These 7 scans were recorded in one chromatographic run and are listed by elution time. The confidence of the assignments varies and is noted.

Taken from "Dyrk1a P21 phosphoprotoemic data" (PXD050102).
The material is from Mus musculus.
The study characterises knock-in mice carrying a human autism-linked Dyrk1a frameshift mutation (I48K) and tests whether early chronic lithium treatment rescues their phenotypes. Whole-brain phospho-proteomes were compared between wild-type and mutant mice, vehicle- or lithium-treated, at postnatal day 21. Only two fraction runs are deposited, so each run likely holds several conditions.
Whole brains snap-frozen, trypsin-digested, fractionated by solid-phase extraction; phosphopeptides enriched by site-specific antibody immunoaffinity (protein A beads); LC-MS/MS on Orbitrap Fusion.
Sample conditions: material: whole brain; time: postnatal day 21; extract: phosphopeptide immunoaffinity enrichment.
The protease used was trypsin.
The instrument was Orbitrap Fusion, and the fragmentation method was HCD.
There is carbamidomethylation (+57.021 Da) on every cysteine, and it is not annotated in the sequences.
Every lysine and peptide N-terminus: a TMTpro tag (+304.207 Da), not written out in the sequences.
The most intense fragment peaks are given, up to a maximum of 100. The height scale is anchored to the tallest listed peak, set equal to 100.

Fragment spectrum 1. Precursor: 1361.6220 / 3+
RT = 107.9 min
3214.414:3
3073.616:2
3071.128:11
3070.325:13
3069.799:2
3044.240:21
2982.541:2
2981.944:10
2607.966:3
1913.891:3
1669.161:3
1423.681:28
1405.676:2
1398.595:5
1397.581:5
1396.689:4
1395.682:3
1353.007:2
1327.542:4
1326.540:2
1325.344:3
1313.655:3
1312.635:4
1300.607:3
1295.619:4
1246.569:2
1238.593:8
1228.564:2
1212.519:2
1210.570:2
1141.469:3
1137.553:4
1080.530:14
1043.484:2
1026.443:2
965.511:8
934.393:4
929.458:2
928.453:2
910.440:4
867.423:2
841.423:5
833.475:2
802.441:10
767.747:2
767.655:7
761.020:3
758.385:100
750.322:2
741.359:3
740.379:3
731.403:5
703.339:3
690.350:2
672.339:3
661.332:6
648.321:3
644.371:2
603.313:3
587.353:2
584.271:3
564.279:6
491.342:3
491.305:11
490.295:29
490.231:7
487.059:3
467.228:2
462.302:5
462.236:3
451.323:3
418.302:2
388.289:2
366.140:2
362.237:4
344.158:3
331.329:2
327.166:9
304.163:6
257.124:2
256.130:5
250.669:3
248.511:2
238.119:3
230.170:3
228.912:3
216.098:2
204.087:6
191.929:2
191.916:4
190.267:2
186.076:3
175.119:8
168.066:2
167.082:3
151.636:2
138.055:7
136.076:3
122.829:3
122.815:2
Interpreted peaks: imm Y at 136.076; y1 at 175.119; int(SQ) at 216.098; int(PSA-H2O) at 238.119; int(PSA) at 256.130; int(QGA) at 257.124; y2 at 304.163; int(PSAA) at 327.166; int(GTGQ) at 344.158; b1 at 362.237; a2 at 462.302; y3 at 467.228; int(PSAAY) at 490.231; b2 at 490.295; y4 at 564.279; int(PPPYE) at 584.271; b3 at 587.353; int(PSAAYL) at 603.313; b4 at 644.371; y5 at 661.332; b5 at 731.403; y6-H2O at 740.379; y6-NH3 at 741.359; y6 at 758.385; b6 at 802.441; y7-H2O at 841.423; y8-H3PO4 at 928.453; y8-H3PO4 isotope at 929.458; b7 at 965.511; y9-H3PO4 at 1043.484; b8 at 1080.530; b9 at 1137.553; y9 at 1141.469; y11-H3PO4 at 1228.564; b10 at 1238.593; b11 at 1295.619; y11 at 1326.540; a12 at 1395.682; a12 isotope at 1396.689; y12 at 1397.581; y12 isotope at 1398.595; b12-H2O at 1405.676; b12 at 1423.681
Assignment: GQPGSAYDGTGQPSAAYLSMSQGAVANAN[Deamidated]S[Phospho]TPPPYER, probability 0.90
Modified residues: deamidation on N29 and phosphorylation on S30; Elemental formula: C165[13C]7H262N45[15N]2O64PS; Explained intensity: 61%; Precursor neutral mass: 4081.844 Da

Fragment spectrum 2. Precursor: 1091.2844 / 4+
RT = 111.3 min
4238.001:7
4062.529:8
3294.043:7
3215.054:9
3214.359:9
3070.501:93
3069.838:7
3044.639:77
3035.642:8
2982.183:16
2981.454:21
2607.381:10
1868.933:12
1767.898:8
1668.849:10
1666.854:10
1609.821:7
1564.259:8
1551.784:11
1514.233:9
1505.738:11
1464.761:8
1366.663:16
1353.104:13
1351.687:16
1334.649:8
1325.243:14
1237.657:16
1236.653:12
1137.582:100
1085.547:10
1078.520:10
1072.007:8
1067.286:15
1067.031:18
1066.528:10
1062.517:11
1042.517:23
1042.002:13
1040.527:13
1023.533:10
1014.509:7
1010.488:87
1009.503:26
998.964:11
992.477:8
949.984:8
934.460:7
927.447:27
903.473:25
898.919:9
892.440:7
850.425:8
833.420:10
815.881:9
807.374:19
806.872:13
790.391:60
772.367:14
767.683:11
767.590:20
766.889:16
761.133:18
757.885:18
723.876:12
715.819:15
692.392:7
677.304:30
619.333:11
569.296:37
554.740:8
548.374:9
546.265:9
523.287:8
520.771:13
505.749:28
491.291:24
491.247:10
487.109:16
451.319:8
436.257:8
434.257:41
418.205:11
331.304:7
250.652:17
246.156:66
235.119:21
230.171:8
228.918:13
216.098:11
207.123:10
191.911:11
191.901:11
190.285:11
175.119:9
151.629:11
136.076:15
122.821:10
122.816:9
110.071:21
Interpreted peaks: imm H at 110.071; imm Y at 136.076; y1 at 175.119; int(PH-CO) at 207.123; int(SQ) at 216.098; int(PH) at 235.119; y2 at 246.156; y4 at 418.205; b1 at 434.257; int(PPQL) at 436.257; b7-H3PO4++ at 505.749; y9++ at 520.771; int(PPQLS) at 523.287; y5 at 546.265; b7++ at 554.740; y10++ at 569.296; y6 at 677.304; b10++ at 715.819; y13-H2O++ at 723.876; b12-H3PO4++ at 766.889; b11++ at 772.367; y7 at 790.391; b12-H2O++ at 806.872; b12-NH3++ at 807.374; b12++ at 815.881; y16++ at 833.420; b14-H2O++ at 898.919; y8 at 903.473; y18++ at 934.460; b16-H2O++ at 998.964; b7-H3PO4 at 1010.488; y9 at 1040.527; y20++ at 1066.528; y20++ isotope at 1067.031; b17++ at 1072.007; y10 at 1137.582; y11 at 1236.653; y11 isotope at 1237.657; y12-NH3 at 1334.649; y12 at 1351.687; y13 at 1464.761; b27-H3PO4++ at 1514.233; y14 at 1551.784; y32-H2O++ at 1668.849
Assignment: EPS[Phospho]GN[Deamidated]HTPPQLSPSLSQSTYTTGGSLDVPHIIMQGDAR at M+1, probability 0.90
Modified residues: phosphorylation on S3 and deamidation on N5; Elemental formula: C177[13C]7H292N49[15N]2O67PS; Explained intensity: 52%; Precursor neutral mass: 4361.108 Da (M+1 peak)

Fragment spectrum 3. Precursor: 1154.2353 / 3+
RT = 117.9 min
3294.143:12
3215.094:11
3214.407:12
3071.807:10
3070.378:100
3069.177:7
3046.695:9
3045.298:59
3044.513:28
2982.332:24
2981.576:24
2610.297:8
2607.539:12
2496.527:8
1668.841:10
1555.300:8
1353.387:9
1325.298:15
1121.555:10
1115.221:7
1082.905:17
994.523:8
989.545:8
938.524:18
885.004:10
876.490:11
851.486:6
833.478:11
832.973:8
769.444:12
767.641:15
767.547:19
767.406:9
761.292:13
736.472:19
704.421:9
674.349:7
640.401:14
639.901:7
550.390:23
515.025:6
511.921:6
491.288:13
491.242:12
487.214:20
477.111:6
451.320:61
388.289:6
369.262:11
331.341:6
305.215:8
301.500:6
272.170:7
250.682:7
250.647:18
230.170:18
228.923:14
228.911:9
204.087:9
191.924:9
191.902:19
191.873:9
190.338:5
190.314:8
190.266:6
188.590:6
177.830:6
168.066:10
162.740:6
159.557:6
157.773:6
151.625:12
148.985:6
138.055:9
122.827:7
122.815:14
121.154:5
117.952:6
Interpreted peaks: tag ion at 305.215; b1++ at 369.262; y1 at 451.320; y2 at 550.390; b6++ at 639.901; b6++ isotope at 640.401; b7++ at 704.421; y3 at 736.472; b9++ at 832.973; y4-H2O at 833.478; y4 at 851.486; b10++ at 876.490; y5 at 938.524
Assignment: KVAELEEEQSQGS[Phospho]S[Phospho]SYSDWVK at M+2, probability 0.20; or KVAELEEEQSQGSS[Phospho]S[Phospho]YSDWVK at M+2, probability 0.20; or KVAELEEEQSQGS[Phospho]SS[Phospho]YSDWVK at M+2, probability 0.15; or KVAELEEEQSQGSS[Phospho]SY[Phospho]SDWVK at M+2, probability 0.10; or other, probability 0.35
Precursor neutral mass: 3459.684 Da (M+2 peak)

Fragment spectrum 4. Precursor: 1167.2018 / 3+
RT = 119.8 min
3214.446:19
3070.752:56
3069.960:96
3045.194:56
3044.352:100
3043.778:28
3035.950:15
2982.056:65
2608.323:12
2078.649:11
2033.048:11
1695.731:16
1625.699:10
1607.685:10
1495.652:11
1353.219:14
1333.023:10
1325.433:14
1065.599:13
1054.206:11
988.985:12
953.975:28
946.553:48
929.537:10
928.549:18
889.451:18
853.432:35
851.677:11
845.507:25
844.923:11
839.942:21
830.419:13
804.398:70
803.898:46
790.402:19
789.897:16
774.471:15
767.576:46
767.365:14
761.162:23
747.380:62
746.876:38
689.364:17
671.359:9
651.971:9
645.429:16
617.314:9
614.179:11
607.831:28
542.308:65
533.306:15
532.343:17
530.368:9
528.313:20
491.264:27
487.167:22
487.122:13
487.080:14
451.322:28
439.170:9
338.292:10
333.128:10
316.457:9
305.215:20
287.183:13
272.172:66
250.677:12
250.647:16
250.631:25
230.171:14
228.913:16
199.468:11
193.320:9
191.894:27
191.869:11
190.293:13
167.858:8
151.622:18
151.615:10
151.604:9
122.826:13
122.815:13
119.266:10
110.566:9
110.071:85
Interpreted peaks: imm H at 110.071; tag ion at 305.215; b2 at 532.343; b7-H2O++ at 533.306; b7++ at 542.308; b8++ at 607.831; b3 at 645.429; b9++ at 689.364; b10++ at 746.876; b10++ isotope at 747.380; b4 at 774.471; b11++ at 803.898; b11++ isotope at 804.398; b12-NH3++ at 844.923; b5 at 845.507; b12++ at 853.432; b6-H2O at 928.549; b6 at 946.553; b15++ at 988.985; b7-H2O at 1065.599; y13-H3PO4 at 1495.652; y15-H3PO4 at 1695.731
Assignment: NIIEATHMYDNVAEACSTTEEVFNS[Phospho]P[Oxidation]R at M+1, probability 0.95
Modified residues: phosphorylation on S25 and oxidation on P26; Elemental formula: C138[13C]7H226N37[15N]2O55PS2; Explained intensity: 35%; Precursor neutral mass: 3498.584 Da (M+1 peak)

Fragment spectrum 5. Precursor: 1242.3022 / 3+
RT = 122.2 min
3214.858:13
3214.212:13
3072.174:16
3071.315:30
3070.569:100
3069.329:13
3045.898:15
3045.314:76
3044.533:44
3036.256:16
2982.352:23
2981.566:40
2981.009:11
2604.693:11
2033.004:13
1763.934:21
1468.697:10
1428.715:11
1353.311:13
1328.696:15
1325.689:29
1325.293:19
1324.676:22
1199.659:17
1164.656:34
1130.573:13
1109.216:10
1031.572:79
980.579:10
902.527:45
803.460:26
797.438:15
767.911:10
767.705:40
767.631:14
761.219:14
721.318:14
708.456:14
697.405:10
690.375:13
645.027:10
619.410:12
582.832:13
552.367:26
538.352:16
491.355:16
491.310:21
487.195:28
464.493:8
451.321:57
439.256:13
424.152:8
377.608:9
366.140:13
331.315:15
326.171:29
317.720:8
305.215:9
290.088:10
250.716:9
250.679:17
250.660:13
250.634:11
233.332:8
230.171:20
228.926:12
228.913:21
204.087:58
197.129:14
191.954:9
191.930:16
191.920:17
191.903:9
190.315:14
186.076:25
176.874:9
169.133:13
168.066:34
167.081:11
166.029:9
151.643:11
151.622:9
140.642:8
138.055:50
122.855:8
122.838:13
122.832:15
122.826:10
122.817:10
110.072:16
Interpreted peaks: tag ion at 305.215; int(VEP) at 326.171; int(LVEP) at 439.256; y1 at 451.321; y2 at 552.367; y9++ at 582.832; b3 at 690.375; y4 at 708.456; b4 at 803.460; b5 at 902.527; y7 at 980.579; b6 at 1031.572; y9 at 1164.656; b8 at 1199.659; y10 at 1324.676; y10 isotope at 1325.689
Assignment: QQELVEPAQS[Phospho]PQELPVEICPSGSQGVTK at M+1, probability 0.55; or QQELVEPAQ[Deamidated]S[Phospho]PQELPVEICPSGSQGVTK, probability 0.35
Precursor neutral mass: 3723.885 Da (M+1 peak)

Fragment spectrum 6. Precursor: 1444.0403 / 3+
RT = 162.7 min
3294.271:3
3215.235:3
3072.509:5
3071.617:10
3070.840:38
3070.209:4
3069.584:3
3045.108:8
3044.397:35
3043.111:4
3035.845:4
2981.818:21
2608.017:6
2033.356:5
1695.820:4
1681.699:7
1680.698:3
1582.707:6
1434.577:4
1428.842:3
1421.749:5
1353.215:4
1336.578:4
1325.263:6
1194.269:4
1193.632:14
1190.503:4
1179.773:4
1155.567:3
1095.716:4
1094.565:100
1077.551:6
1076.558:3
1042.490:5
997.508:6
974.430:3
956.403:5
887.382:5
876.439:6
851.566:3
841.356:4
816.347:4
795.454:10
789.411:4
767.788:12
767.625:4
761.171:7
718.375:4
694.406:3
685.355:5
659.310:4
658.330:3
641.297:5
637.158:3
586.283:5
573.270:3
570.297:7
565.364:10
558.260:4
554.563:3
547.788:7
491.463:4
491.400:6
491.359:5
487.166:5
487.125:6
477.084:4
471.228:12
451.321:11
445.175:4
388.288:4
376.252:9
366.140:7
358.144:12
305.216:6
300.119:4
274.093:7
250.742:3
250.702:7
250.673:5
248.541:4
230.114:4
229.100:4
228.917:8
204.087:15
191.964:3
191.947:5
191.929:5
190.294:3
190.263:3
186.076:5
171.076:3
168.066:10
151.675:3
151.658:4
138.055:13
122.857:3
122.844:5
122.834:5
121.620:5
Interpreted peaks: int(PSD) at 300.119; tag ion at 305.216; int(PME) at 358.144; b1 at 376.252; int(SPME) at 445.175; y1 at 451.321; int(PMEI) at 471.228; y7++ at 547.788; y2 at 565.364; int(PMEIV) at 570.297; y3 at 694.406; b5-H3PO4 at 718.375; b6-H3PO4 at 789.411; y4 at 795.454; b5 at 816.347; b7-H3PO4 at 876.439; b6 at 887.382; b7-H2O at 956.403; y6 at 997.508; y7-H2O at 1076.558; y7 at 1094.565; b9 at 1190.503; y8 at 1193.632; b11-H3PO4 at 1336.578; y10 at 1421.749; b13-H3PO4 at 1582.707; b13 at 1680.698; b13 isotope at 1681.699; b14-H3PO4 at 1695.820
Assignment: AGS[Phospho]TDASSEEDFVLTSPMEIVTQQDIVPSDTENK at M+1, probability 0.45; or AGST[Phospho]DASSEEDFVLTSPMEIVTQQDIVPSDTENK at M+1, probability 0.40; or other, probability 0.15
Precursor neutral mass: 4329.099 Da (M+1 peak)

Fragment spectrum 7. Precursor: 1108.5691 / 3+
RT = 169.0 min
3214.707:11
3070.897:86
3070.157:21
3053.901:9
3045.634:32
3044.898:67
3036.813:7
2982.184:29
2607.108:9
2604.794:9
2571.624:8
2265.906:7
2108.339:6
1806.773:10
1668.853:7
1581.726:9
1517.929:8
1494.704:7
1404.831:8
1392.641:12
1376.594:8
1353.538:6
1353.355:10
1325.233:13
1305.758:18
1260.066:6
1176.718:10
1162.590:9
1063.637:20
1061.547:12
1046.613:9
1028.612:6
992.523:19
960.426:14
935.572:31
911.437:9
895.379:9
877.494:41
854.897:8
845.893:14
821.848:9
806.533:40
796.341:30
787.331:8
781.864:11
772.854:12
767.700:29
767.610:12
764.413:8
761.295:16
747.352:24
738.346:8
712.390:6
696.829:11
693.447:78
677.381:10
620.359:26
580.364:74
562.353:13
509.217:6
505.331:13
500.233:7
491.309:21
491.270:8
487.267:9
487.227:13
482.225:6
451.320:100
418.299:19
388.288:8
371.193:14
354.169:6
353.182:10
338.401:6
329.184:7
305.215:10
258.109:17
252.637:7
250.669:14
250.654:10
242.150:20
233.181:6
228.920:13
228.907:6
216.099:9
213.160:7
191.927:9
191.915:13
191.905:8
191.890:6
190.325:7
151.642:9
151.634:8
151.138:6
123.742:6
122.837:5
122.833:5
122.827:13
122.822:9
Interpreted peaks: tag ion at 305.215; int(SQI) at 329.184; int(ELQ-H2O) at 353.182; int(ELQ) at 371.193; b1 at 418.299; y1 at 451.320; int(ELQE) at 500.233; b2 at 505.331; y2-H2O at 562.353; y2 at 580.364; b3 at 620.359; b4 at 677.381; y3 at 693.447; y4 at 806.533; y5 at 935.572; y6-NH3 at 1046.613; b8-H3PO4 at 1061.547; y6 at 1063.637; b9-H3PO4 at 1162.590; y7 at 1176.718; y8 at 1305.758; b11-H3PO4 at 1392.641; y9 at 1404.831; b14 at 1806.773
Assignment: LSN[Deamidated]GS[Phospho]IDSTDDTSQIVELQELLEK, probability 0.90
Modified residues: deamidation on N3 and phosphorylation on S5; Elemental formula: C126[13C]14H234N29[15N]4O56P; Explained intensity: 36%; Precursor neutral mass: 3322.685 Da